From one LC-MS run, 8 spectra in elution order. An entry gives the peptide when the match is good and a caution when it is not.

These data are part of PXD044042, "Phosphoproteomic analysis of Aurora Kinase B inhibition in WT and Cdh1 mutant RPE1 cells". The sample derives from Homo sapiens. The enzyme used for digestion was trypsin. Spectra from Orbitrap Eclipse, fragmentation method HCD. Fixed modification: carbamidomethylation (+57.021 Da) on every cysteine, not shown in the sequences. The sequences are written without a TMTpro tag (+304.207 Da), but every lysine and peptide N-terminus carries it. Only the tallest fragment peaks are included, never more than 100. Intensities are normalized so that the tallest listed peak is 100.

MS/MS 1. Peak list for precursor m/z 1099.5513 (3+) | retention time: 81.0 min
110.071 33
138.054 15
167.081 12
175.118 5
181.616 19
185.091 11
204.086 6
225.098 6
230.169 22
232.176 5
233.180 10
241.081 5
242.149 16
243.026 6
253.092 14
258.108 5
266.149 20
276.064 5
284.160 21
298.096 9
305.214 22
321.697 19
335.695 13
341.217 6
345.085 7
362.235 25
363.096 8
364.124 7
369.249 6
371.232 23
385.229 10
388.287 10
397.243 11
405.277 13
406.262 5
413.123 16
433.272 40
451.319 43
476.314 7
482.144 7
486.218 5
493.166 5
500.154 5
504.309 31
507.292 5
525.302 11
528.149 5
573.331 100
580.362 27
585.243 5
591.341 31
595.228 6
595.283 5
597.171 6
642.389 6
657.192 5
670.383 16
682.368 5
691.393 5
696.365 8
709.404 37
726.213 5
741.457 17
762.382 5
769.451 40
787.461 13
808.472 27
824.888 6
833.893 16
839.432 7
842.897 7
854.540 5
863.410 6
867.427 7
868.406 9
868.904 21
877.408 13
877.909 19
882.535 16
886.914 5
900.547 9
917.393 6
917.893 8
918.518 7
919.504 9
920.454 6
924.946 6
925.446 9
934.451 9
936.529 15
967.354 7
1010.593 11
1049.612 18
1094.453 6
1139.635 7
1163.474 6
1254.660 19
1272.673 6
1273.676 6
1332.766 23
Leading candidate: GAAS(+79.97)PVLQEDHCDSLPSVLQVEEK
Match probability: 99%
Bonds covered: 11 of 23
From protein: Junction-mediating and -regulatory protein (JMY, Q8N9B5)
Ions assigned: 573.331 -> b4-H3PO4 | 451.319 -> y1 | 433.272 -> b2 | 769.451 -> b6-H3PO4 | 709.404 -> y3 | 110.071 -> immonium H | 504.309 -> b3 | 808.472 -> y4 | 580.362 -> y2 | 362.235 -> b1 | 1332.766 -> y9 | 305.214 -> intact tag | 284.160 -> int(PSV) | 266.149 -> int(PSV-H2O) | 877.909 -> b14-H3PO4^2+ M+1 | 1254.660 -> b10-H3PO4 | 1049.612 -> y6 | 670.383 -> b5-H3PO4 | 413.123 -> int(DHC) | 242.149 -> int(LQ) | 882.535 -> b7-H3PO4 | 833.893 -> b13-H3PO4^2+ | 936.529 -> y5 | 253.092 -> int(DH) | 877.408 -> b14-H3PO4^2+ | 405.277 -> a2 | 167.081 -> int(PS-H2O) | 185.091 -> int(PS) | 397.243 -> int(LPSV) | 1010.593 -> b8-H3PO4 | 525.302 -> int(PSVLQ) | 919.504 -> y5-NH3 | 298.096 -> int(HC) | 917.893 -> b14-H2O^2+ M+1 | 696.365 -> b11-H3PO4^2+ | 363.096 -> int(CDS) | 918.518 -> y5-H2O | 476.314 -> a3 | 364.124 -> int(S(+79.97)PV) | 345.085 -> int(CDS-H2O) | 867.427 -> b6 | 839.432 -> a6 | 1139.635 -> b9-H3PO4 | 225.098 -> int(DH-CO) | 341.217 -> int(VLQ) | 917.393 -> b14-H2O^2+ | 486.218 -> int(LQED) | 500.154 -> int(HCDS) | 691.393 -> y3-H2O | 528.149 -> int(DHCD) | 258.108 -> int(QE) | 276.064 -> int(CD)

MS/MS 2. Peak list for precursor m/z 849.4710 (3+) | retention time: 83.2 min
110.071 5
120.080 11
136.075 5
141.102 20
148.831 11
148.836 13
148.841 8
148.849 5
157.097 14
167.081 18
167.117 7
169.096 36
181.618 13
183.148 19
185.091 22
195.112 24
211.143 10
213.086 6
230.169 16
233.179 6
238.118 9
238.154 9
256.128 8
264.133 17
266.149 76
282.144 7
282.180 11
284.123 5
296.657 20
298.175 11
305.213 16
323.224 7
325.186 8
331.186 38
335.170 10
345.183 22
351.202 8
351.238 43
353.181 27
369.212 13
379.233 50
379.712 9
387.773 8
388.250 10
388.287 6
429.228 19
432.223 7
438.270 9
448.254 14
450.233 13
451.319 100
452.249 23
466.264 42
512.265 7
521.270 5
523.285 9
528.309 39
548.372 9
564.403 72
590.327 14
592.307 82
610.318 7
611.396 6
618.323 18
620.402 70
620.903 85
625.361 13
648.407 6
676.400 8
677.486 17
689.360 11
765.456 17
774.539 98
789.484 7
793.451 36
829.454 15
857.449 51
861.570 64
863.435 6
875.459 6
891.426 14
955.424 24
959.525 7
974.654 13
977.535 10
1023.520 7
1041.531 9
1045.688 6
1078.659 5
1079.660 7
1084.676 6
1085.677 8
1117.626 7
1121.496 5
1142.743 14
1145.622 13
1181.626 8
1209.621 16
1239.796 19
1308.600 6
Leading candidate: M(+15.99)AS(+79.97)PPAPSPAPPAISPIIK
Match probability: 99%
Bonds covered: 12 of 18
From protein: Cdc42 effector protein 1 (CDC42EP1, Q00587)
Ions assigned: 451.319 -> y1 | 774.539 -> y4 | 620.903 -> y9^2+ M+1 | 592.307 -> b3-H3PO4 | 266.149 -> int(PPA) | 564.403 -> y2 | 620.402 -> y9^2+ | 861.570 -> y5 | 857.449 -> b6-H3PO4 | 379.233 -> int(PPAI) | 466.264 -> int(PPAIS) | 353.181 -> int(PAPS) | 955.424 -> b6 | 452.249 -> b1 | 1239.796 -> y9 | 264.133 -> int(PSP-H2O) | 677.486 -> y3 | 305.213 -> intact tag | 1209.621 -> b10-H3PO4 | 891.426 -> b6-CH4SO | 1142.743 -> y8 | 369.212 -> int(PAIS) | 974.654 -> y6 | 450.233 -> int(PPAPS) | 282.180 -> int(PAI) | 298.175 -> int(ISP) | 689.360 -> b4-H3PO4 | 1041.531 -> b8-H3PO4 | 523.285 -> b2 | 238.118 -> int(APS-H2O) | 256.128 -> int(APS) | 387.773 -> y4^2+ | 282.144 -> int(PSP) | 1045.688 -> y7 | 611.396 -> y9-H2O^2+ | 521.270 -> int(PAPSPA) | 1121.496 -> b8-H2O

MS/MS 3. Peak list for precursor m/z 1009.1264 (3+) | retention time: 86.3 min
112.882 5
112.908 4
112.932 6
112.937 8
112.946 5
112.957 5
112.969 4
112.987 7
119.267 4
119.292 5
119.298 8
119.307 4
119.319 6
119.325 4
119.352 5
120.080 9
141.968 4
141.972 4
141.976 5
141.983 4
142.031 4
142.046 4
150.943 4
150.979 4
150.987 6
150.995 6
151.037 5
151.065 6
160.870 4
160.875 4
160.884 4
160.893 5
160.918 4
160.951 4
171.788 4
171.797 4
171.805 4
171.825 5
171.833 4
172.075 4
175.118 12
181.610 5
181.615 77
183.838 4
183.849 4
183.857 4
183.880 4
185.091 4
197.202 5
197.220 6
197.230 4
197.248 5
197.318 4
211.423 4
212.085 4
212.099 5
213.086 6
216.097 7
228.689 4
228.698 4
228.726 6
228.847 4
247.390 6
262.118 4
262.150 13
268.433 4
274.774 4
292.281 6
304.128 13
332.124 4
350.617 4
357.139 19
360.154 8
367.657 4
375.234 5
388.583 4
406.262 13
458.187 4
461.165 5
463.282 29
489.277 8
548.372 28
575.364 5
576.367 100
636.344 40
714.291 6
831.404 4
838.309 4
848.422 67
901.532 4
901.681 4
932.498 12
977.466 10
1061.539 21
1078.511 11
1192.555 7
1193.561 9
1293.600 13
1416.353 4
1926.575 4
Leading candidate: TGIPSGDELDS(+79.97)FETNTEPDFNISR
Match probability: 98%
Bonds covered: 15 of 23
From protein: Rho guanine nucleotide exchange factor 28 (ARHGEF28, Q8N1W1)
Ions assigned: 576.367 -> b3 | 848.422 -> y7 | 636.344 -> y5 | 463.282 -> b2 | 548.372 -> a3 | 1061.539 -> b8 | 357.139 -> int(PSGD) | 1293.600 -> y11 | 262.150 -> y2 | 406.262 -> b1 | 932.498 -> b7 | 175.118 -> y1 | 1078.511 -> y9 | 977.466 -> y8 | 1193.561 -> y10 M+1 | 120.080 -> immonium F | 489.277 -> y4 | 360.154 -> int(PDF) | 1192.555 -> y10 | 216.097 -> int(TN) | 213.086 -> int(PD) | 375.234 -> y3 | 831.404 -> y7-NH3 | 185.091 -> int(PS) | 262.118 -> int(FN)

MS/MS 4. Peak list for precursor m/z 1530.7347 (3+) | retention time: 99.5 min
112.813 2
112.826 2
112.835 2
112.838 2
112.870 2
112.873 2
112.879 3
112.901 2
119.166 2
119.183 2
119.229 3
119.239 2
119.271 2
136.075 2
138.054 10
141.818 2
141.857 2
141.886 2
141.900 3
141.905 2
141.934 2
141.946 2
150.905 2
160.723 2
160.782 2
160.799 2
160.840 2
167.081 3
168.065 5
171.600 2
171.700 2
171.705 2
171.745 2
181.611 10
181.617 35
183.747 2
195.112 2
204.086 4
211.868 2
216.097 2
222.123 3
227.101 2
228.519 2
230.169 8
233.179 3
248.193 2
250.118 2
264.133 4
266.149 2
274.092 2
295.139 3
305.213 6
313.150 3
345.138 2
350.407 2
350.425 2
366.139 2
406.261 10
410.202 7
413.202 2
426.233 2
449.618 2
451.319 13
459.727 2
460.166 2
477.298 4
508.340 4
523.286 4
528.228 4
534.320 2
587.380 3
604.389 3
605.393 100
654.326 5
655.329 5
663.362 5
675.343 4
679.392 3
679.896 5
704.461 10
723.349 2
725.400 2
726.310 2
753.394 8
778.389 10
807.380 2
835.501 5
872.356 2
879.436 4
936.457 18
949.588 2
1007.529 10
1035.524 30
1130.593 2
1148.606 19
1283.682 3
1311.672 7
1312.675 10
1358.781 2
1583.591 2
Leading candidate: TAGEDTGVIYPSVEDSQEVCTTSFSTS(+79.97)PPSQLMVPGK
Match probability: 40%
Close rivals: TAGEDTGVIYPSVEDSQEVCTTSFS(+79.97)TSPPSQLMVPGK (confidence 10%); TAGEDTGVIYPSVEDSQEVCTTS(+79.97)FSTSPPSQLMVPGK (confidence 5%); TAGEDTGVIYPSVEDSQEVCTTSFST(+79.97)SPPSQLMVPGK (confidence 5%)
Same sequence; the site is what is uncertain.
Ions assigned (top candidate): 605.393 -> y3 | 1035.524 -> b8 | 1148.606 -> b9 | 936.457 -> b7 | 451.319 -> y1 | 1007.529 -> a8 | 1312.675 -> b10 M+1 | 704.461 -> y4 | 406.261 -> b1 | 778.389 -> b5 | 1311.672 -> b10 | 410.202 -> int(PPSQ) | 305.213 -> intact tag | 663.362 -> b4 | 835.501 -> y5 | 679.896 -> y10^2+ M+1 | 654.326 -> int(PPSQLM) | 508.340 -> y2 | 523.286 -> int(PPSQL) | 477.298 -> b2 | 528.228 -> int(PSVED) | 879.436 -> b6 | 679.392 -> y10^2+ | 587.380 -> y3-H2O | 313.150 -> int(PSQ) | 1283.682 -> a10 | 295.139 -> int(PSQ-H2O) | 460.166 -> int(EDSQ) | 534.320 -> b3 | 216.097 -> int(SQ) | 413.202 -> int(PSVE) | 345.138 -> int(SQE) | 1130.593 -> b9-H2O | 426.233 -> int(PSQL) | 136.075 -> immonium Y | 195.112 -> int(PP)

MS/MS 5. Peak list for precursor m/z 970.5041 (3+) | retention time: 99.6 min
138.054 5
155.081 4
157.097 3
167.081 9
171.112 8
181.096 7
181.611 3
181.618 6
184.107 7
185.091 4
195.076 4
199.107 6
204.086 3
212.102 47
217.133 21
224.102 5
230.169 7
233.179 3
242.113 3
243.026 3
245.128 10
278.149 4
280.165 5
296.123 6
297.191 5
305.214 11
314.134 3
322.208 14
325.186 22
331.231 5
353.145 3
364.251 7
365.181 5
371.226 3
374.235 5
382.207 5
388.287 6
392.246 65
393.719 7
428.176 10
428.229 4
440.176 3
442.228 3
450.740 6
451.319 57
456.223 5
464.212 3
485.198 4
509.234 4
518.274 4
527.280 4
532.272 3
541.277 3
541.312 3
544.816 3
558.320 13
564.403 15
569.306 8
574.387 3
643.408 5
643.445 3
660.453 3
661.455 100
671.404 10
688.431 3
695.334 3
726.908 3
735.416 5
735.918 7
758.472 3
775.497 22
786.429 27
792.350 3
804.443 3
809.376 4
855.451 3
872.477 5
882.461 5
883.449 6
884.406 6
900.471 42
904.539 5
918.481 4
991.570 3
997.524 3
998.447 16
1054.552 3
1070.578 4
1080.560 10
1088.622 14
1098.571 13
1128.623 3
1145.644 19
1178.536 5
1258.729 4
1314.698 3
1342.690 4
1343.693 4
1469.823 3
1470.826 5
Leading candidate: SPS(+79.97)LDNPTPFPNLGPSENPLK
Match probability: 95%
Bonds covered: 13 of 20
From protein: Interferon regulatory factor 3 (IRF3, Q14653)
Ions assigned: 661.455 -> y3 | 392.246 -> b1 | 451.319 -> y1 | 212.102 -> int(NP) | 900.471 -> b6-H3PO4 | 786.429 -> b5-H3PO4 | 775.497 -> y4 | 325.186 -> int(PNL) | 217.133 -> int(PF-CO) | 1145.644 -> y8 | 998.447 -> b6 | 564.403 -> y2 | 1088.622 -> y7 | 1098.571 -> b8-H3PO4 | 558.320 -> b3-H3PO4 | 305.214 -> intact tag | 245.128 -> int(PF) | 428.176 -> int(DNPT) | 671.404 -> b4-H3PO4 | 167.081 -> int(PS-H2O) | 569.306 -> int(PFPNL) | 171.112 -> int(LG) | 184.107 -> int(NP-CO) | 181.096 -> int(PT-H2O) | 735.918 -> y11^2+ M+1 | 364.251 -> a1 | 296.123 -> int(PSE-H2O) | 884.406 -> b5 | 199.107 -> int(PT) | 456.223 -> int(PFPN) | 331.231 -> y3^2+ | 382.207 -> int(PNLG) | 904.539 -> y5 | 735.416 -> y11^2+ | 1470.826 -> y11 M+1 | 1178.536 -> b8-H2O | 224.102 -> int(GPS-H2O) | 185.091 -> int(PS) | 155.081 -> int(GP) | 1343.693 -> b10-H3PO4 M+1 | 1342.690 -> b10-H3PO4 | 1258.729 -> y9 | 1469.823 -> y11 | 314.134 -> int(PSE) | 157.097 -> int(PS-CO) | 758.472 -> y4-NH3 | 242.113 -> int(GPS) | 643.445 -> y3-H2O | 991.570 -> y6 | 726.908 -> y11-NH3^2+ | 544.816 -> y7^2+ | 1128.623 -> y8-NH3 | 997.524 -> b7-H3PO4

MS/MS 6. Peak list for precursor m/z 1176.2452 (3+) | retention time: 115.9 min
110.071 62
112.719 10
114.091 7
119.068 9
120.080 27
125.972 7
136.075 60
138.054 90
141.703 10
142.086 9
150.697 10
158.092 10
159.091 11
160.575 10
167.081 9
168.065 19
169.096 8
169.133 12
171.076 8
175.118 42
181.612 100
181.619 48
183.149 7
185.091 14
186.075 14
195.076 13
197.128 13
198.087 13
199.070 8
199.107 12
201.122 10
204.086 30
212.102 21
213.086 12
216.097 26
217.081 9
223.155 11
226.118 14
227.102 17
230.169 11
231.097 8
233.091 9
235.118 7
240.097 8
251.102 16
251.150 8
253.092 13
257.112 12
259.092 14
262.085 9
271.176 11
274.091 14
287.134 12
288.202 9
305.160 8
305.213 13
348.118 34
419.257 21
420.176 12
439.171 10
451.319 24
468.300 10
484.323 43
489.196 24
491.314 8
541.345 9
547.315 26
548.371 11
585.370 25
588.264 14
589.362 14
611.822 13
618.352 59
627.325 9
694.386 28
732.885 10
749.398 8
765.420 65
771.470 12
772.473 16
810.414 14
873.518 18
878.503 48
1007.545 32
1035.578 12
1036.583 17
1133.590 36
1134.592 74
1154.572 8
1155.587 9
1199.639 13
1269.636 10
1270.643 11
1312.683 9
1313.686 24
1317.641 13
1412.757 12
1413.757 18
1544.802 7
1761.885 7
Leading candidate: NQAFIEM(+15.99)NTEEAANTMVNYYTSVTPVLR
Match probability: 85%
Close rivals: NQAFIEMNTEEAANTM(+15.99)VNYYTSVTPVLR (confidence 10%)
Same sequence; the site is what is uncertain.
Bonds covered: 14 of 27
From protein: Polypyrimidine tract-binding protein 1 (PTBP1, P26599)
Ions assigned (top candidate): 765.420 -> b4 | 136.075 -> immonium Y | 618.352 -> b3 | 878.503 -> b5 | 484.323 -> y4 | 175.118 -> y1 | 1007.545 -> b6 | 120.080 -> immonium F | 547.315 -> b2 | 585.370 -> y5 | 419.257 -> b1 | 305.213 -> intact tag | 1035.578 -> y9 | 287.134 -> int(ANT) | 771.470 -> y7 | 271.176 -> y2-NH3 | 158.092 -> y1-NH3 | 288.202 -> y2 | 1312.683 -> y11 | 1154.572 -> b7

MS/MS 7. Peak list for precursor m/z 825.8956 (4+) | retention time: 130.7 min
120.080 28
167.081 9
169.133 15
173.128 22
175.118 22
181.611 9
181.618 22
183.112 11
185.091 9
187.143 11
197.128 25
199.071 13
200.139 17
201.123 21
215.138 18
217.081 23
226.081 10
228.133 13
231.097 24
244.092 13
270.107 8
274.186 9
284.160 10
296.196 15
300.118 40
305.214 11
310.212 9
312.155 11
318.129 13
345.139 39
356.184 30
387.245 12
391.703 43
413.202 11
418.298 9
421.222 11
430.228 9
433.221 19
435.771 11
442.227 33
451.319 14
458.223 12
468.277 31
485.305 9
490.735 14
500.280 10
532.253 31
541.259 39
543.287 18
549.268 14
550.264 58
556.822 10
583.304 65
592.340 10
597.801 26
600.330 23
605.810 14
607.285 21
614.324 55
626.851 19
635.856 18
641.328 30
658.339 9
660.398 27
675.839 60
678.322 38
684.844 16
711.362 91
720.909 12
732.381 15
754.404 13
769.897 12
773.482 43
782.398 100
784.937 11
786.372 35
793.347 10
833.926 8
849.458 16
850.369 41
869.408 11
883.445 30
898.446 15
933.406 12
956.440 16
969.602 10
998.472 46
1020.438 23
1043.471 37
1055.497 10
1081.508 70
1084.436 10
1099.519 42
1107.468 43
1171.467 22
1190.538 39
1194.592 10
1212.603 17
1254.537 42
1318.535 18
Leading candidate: YDQATDTILTVTENIFSSM(+15.99)GDAGEM(+15.99)VR
Match probability: 99%
Bonds covered: 19 of 26
From protein: Talin-1 (TLN1, Q9Y490)
Ions assigned: 782.398 -> b4 | 711.362 -> b3 | 1081.508 -> b7-H2O | 583.304 -> b2 | 550.264 -> y4 | 614.324 -> y6-CH4SO | 998.472 -> b6 | 1107.468 -> y11-CH4SO | 1099.519 -> b7 | 1254.537 -> y12-CH4SO | 850.369 -> y8 | 300.118 -> int(TDT-H2O) | 345.139 -> int(TEN) | 678.322 -> y6 | 786.372 -> y8-CH4SO | 532.253 -> y4-H2O | 468.277 -> b1 | 883.445 -> b5 | 120.080 -> immonium F | 1020.438 -> y10-CH4SO | 175.118 -> y1 | 1171.467 -> y11 | 607.285 -> y5 | 1318.535 -> y12 | 543.287 -> y5-CH4SO | 1212.603 -> b8 | 754.404 -> a4 | 244.092 -> int(GDA) | 318.129 -> int(TDT) | 458.223 -> int(TENI) | 933.406 -> y9-CH4SO | 305.214 -> intact tag | 421.222 -> y3 | 1084.436 -> y10 | 1194.592 -> b8-H2O | 793.347 -> y7 | 274.186 -> y2

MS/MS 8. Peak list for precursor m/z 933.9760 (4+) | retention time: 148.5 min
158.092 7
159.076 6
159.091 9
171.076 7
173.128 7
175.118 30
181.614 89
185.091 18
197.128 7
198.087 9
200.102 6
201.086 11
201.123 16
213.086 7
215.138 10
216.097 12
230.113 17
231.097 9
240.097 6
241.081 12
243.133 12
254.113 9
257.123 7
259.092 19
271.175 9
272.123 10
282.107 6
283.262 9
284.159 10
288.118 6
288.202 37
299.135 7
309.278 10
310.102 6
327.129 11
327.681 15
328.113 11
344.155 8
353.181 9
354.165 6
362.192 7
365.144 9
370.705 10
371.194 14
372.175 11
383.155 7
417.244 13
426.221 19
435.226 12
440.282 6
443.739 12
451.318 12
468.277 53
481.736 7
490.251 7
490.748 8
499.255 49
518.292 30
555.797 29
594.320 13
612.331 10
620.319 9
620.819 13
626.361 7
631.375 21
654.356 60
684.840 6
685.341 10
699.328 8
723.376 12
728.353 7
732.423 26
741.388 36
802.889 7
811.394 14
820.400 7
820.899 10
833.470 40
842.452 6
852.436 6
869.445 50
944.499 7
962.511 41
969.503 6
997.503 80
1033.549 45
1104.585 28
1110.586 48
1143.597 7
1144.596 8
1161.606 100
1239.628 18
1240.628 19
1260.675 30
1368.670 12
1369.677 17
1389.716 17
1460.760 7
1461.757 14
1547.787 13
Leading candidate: YWSQQIEESTTVVTTQSAEVGAAETTLTELR
Match probability: 99%
Bonds covered: 23 of 30
From protein: Keratin, type I cytoskeletal 18 (KRT18, P05783)
Ions assigned: 1161.606 -> y11 | 997.503 -> b5 | 654.356 -> b2 | 468.277 -> b1 | 869.445 -> b4 | 1110.586 -> b6 | 1033.549 -> y9 | 962.511 -> y8 | 833.470 -> y7 | 288.202 -> y2 | 741.388 -> b3 | 518.292 -> y4 | 175.118 -> y1 | 1260.675 -> y12 | 1104.585 -> y10 | 732.423 -> y6 | 631.375 -> y5 | 1240.628 -> b7 M+1 | 259.092 -> int(EE) | 1239.628 -> b7 | 230.113 -> int(TQ) | 1389.716 -> y13 | 1369.677 -> b8 M+1 | 201.123 -> int(TV) | 371.194 -> int(QIE) | 1547.787 -> y15 | 417.244 -> y3 | 243.133 -> int(IE) | 241.081 -> int(EE-H2O) | 216.097 -> int(SQ) | 1368.670 -> b8 | 723.376 -> b3-H2O | 372.175 -> int(IEE) | 201.086 -> int(AE) | 215.138 -> int(TL) | 272.123 -> int(AAE) | 159.091 -> immonium W | 231.097 -> int(ET) | 198.087 -> int(SQ-H2O) | 254.113 -> int(AAE-H2O) | 353.181 -> int(QIE-H2O) | 271.175 -> y2-NH3 | 344.155 -> int(SQQ) | 1144.596 -> y11-H2O M+1 | 626.361 -> a2 | 257.123 -> int(QQ) | 158.092 -> y1-NH3 | 197.128 -> int(TL-H2O) | 1460.760 -> y14 | 213.086 -> int(ET-H2O) | 1143.597 -> y11-H2O | 173.128 -> int(TV-CO) | 944.499 -> y8-H2O | 440.282 -> a1 | 354.165 -> int(IEE-H2O) | 159.076 -> int(SA) | 200.102 -> int(GAA) | 288.118 -> int(SAE) | 969.503 -> a5